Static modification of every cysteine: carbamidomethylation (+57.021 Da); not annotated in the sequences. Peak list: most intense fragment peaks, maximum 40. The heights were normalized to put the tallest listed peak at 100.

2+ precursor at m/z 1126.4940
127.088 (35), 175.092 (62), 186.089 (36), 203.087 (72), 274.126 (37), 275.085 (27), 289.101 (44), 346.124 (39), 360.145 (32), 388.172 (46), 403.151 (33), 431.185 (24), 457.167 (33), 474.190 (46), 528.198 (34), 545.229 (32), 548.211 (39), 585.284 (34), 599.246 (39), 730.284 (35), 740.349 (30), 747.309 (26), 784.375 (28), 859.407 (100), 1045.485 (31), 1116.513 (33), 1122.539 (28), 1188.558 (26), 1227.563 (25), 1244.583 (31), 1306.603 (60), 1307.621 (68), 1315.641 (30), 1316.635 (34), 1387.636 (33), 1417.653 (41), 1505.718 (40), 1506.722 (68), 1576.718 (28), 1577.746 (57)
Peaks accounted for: y10+ (859.407); y14+ (1306.603); y16+ (1505.718); b2+ (203.087); b3+ (274.126); b4+ (388.172); b5+ (548.211); b7+ (747.309); y15-NH3+ (1417.653); b7-NH3+ (730.284); a2+ (175.092); ANC internal (346.124); y16+ isotope (1506.722)
Plausible peptides:
  AMANCQAAQGQYVHTGSSGAAAT (prob. 90%)
PTMs: only the fixed ones
Chemical formula: C90H142N30O34S2
Theoretical neutral mass: 2250.9746 Da
Error: -0.5 ppm
Matched intensity: 42%
Bond coverage: 7 of 22
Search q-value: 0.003
Source protein: Fructose-bisphosphate aldolase B (Aldob, Q91Y97)
Observed mass: 2250.973 Da
Order not fixed by the main ion series: A1-M2, Q6-A7, A8-Q9, G10-V13, H14-T23

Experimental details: The sample derives from Mus musculus. The study asks how amino acids regulate ammonia removal and shows that SIRT4 removes lysine carbamylation from ornithine transcarbamylase (OTC K307) to inactivate it. These two runs are carbamyl-lysine-enriched peptide analyses of mouse liver, used to screen for carbamylated proteins. Conditions of this sample: material: liver; extract: carbamyl-lysine peptide immunoenrichment. For digestion, trypsin was used. Fragment spectra were generated by HCD and measured on Orbitrap Fusion Lumos.